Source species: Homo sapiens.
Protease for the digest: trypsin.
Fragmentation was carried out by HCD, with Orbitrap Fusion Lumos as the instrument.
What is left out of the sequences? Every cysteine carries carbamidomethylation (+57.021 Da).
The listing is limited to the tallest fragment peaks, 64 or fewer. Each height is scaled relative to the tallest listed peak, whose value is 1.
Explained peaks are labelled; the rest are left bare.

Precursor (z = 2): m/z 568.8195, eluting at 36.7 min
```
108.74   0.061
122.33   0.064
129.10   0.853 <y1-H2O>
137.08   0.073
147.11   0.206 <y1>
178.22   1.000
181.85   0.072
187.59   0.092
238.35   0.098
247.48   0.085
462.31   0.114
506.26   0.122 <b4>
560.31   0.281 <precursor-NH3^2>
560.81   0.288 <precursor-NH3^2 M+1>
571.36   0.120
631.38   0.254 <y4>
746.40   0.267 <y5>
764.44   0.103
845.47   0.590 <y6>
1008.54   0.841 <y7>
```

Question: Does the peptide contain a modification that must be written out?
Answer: Yes. What should be reported: a diglycine remnant of ubiquitin on K5.

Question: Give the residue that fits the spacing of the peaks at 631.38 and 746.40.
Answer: The spacing of 115.02 matches aspartate (D), whose residue mass is 115.03.

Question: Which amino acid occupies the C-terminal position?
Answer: That is lysine (K).

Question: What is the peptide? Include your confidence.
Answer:
1. KYVDK[GG]LEK [98%]

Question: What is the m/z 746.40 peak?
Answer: m/z 746.40, ion y5, the last 5 residues (DKLEK), charge 1+.